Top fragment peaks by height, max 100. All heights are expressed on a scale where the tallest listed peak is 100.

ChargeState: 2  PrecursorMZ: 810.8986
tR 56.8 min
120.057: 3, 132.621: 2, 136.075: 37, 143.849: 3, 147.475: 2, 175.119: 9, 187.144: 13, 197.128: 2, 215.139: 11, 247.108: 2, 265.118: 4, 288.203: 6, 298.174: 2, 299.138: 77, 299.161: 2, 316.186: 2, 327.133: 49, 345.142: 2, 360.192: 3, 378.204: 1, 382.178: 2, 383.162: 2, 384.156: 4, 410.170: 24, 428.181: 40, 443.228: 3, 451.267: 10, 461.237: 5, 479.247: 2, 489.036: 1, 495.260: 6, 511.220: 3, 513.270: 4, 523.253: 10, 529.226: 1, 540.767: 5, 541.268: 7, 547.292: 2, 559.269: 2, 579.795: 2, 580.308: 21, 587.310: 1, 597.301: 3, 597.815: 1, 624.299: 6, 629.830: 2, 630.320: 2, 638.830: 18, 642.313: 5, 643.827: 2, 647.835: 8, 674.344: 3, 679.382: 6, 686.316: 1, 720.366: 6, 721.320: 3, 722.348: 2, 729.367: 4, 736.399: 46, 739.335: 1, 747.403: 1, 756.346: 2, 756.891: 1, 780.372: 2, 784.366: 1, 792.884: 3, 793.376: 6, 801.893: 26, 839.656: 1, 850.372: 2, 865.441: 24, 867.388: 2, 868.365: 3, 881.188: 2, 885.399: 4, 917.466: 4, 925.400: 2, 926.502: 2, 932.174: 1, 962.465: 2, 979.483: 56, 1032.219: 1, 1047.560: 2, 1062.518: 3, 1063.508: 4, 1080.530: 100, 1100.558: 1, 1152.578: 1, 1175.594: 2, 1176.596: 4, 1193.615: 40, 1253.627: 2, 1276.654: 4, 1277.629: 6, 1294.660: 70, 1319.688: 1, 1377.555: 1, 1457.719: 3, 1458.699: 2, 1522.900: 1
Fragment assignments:
175.119 → y1 +R
288.203 → y2 +L
451.267 → y3 +Y
580.308 → y4 +E
679.382 → y5 +V
736.399 → y6 +G
865.441 → y7 +E
979.483 → y8 +N
1080.530 → y9 +T
540.767 → y9++
1193.615 → y10 +L
1294.660 → y11 +T
647.835 → y11++
1457.719 → y12 +Y
729.367 → y12++
327.133 → b2 +YY
428.181 → b3 +T
541.268 → b4 +L
642.313 → b5 +T
885.399 → b7 +NE
360.192 → y6-NH3++
962.465 → y8-NH3
1062.518 → y9-H2O
1063.508 → y9-NH3
1175.594 → y10-H2O
1176.596 → y10-NH3
1276.654 → y11-H2O
1277.629 → y11-NH3
638.830 → y11-H2O++
720.366 → y12-H2O++
410.170 → b3-H2O
523.253 → b4-H2O
624.299 → b5-H2O
739.335 → b6-NH3
867.388 → b7-H2O
868.365 → b7-NH3
925.400 → b8-NH3
299.138 → a2
513.270 → a4
801.893 → precursor-H2O++
187.144 → internal TL-CO
197.128 → internal TL-H2O
215.139 → internal TL
247.108 → internal YT-H2O
265.118 → internal YT
298.174 → internal TLT-H2O
316.186 → internal TLT
345.142 → internal TNE
378.204 → internal YTL
479.247 → internal YTLT
136.075 → immonium Y
Sequences that fit: {"YYTLTNEGVEYLR": 0.99}
Precursor error: -0.3 ppm
Bond coverage: 12 of 12
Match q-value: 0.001
Neutral mass: 1619.783 Da
Specificity: one end was not made by the enzyme

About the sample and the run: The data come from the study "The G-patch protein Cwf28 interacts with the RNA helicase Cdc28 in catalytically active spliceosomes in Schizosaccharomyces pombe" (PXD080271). Organism of origin: Schizosaccharomyces pombe. Sample details: strain: h- cwf28-TAP::KanMX4; genotype: Cwf28 C-terminally TAP-tagged; material: tandem affinity purification eluate from cells; treatment: bait: Cwf28-TAP; medium: YE + 5S, 32 °C; extract: tandem affinity purification, tryptic digest. Proteins were subjected to digestion with trypsin. Acquisition details: instrument LTQ Orbitrap Elite, fragmentation HCD.